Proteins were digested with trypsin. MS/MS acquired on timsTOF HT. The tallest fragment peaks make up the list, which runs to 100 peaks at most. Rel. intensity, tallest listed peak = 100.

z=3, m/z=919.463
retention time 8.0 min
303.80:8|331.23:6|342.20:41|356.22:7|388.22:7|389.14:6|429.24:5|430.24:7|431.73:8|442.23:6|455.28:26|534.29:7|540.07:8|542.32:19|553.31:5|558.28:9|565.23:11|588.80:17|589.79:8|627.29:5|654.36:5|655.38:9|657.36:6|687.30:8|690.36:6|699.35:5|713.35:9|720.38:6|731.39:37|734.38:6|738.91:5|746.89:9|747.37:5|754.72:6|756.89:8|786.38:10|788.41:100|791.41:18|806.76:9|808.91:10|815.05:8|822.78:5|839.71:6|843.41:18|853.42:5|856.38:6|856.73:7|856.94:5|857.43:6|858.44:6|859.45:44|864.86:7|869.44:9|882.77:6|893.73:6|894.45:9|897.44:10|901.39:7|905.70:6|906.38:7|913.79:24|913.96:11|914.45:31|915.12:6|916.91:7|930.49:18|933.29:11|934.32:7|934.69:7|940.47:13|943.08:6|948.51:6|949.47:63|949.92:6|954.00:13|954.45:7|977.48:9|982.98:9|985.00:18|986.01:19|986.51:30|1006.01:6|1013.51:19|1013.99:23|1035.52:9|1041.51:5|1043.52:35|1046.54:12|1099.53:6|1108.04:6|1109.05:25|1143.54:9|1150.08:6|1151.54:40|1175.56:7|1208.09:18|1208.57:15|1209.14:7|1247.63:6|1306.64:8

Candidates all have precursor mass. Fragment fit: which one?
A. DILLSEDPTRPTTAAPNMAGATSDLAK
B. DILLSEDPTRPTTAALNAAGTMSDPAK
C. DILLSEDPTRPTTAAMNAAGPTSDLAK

DILLSEDPTRPTTAAMNAAGPTSDLAK, candidate C. b and y ion matches: 14 for A, 13 for B and 23 for C.

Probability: 0.99
Ions assigned: 331.23 -> y3, 731.39 -> y7, 788.41 -> y8, 859.45 -> y9, 930.49 -> y10, 1175.56 -> y12, 808.91 -> y17 2+, 986.01 -> y20 2+, 1043.52 -> y21 2+, 1108.04 -> y22 2+, 1151.54 -> y23 2+, 1208.09 -> y24 2+, 342.20 -> b3, 455.28 -> b4, 542.32 -> b5, 786.38 -> b7, 720.38 -> b13 2+, 791.41 -> b15 2+, 856.94 -> b16 2+, 913.96 -> b17 2+, 949.47 -> b18 2+, 985.00 -> b19 2+, 1013.51 -> b20 2+, 977.48 -> y20-NH3 2+, 1099.53 -> y22-NH3 2+, 746.89 -> b14-H2O 2+, 747.37 -> b14-NH3 2+, 940.47 -> b18-H2O 2+, 913.79 -> precursor-NH3 3+, 442.23 -> internal PTTAA, 553.31 -> internal PTRPT, 654.36 -> internal PTRPTT, 986.51 -> y20 2+ isotope